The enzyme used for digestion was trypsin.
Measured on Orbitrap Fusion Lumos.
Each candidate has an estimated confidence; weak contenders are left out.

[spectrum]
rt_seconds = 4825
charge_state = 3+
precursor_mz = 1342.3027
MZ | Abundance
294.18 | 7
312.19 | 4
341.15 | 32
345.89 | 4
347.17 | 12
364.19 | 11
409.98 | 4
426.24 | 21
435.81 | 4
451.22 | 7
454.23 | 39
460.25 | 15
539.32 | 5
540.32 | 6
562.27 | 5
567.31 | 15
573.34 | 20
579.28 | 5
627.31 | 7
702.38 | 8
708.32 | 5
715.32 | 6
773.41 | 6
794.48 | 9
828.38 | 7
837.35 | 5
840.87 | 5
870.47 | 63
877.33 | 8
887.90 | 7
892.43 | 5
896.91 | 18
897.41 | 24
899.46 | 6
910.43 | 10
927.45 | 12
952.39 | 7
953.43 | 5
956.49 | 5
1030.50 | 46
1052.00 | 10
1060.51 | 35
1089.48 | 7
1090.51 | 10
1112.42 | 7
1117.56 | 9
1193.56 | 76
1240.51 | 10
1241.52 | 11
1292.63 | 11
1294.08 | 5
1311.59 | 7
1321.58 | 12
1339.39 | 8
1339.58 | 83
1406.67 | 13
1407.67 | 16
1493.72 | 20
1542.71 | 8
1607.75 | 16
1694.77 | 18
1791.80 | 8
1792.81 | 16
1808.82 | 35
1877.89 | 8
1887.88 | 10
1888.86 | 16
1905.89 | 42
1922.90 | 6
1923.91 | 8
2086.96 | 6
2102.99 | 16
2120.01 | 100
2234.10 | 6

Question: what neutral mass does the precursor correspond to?
Result 4023.886 Da; calc: (m/z − 1.00728) × 3.

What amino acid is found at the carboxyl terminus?
Arginine, written R.

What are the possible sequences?
SYLSQEEDC[+57.0215]KVPENLIPTINSNSNVYC[+57.0215]PAELLDGR (firm)

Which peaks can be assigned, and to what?
y3 (347.17); y4 (460.25); y5 (573.34); y6 (702.38); y7 (773.41); y8 (870.47); y9 (1030.50); y10 (1193.56); y11 (1292.63); y12 (1406.67); y13 (1493.72); y14 (1607.75); y16 (1808.82); y19 (2120.01); y19++ (1060.51); b3 (364.19); b4 (451.22); b5 (579.28); b6 (708.32); b7 (837.35); b8 (952.39); b9 (1112.42); b10 (1240.51); b11 (1339.58); b15 (1792.81); b15++ (896.91); b16 (1905.89); y16-NH3 (1791.80); y19-NH3 (2102.99); y19-NH3++ (1052.00); b11-H2O (1321.58); b15-H2O++ (887.90); b16-NH3 (1888.86); b18-NH3 (2086.96); b25-H2O++ (1407.67); a11 (1311.59); a16 (1877.89); internal IPT-H2O (294.18); internal IPT (312.19); internal PEN (341.15); internal PTIN (426.24); internal PENL (454.23); internal PENLI (567.31); internal PTINSN (627.31); b15++ isotope (897.41); b10 isotope (1241.52)

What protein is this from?
Rap-GAP domain-containing protein (EHI_138990, B1N3Q0), residues 159 to 193.

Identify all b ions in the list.
b3, b4, b5, b6, b7, b8, b9, b10, b11, b15 and b16.

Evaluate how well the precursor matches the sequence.
Error +0.8 ppm vs. calculated m/z 1342.3016.

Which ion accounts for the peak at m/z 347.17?
What appears at m/z 347.17 is y3, namely the last 3 residues (DGR), charge 1+.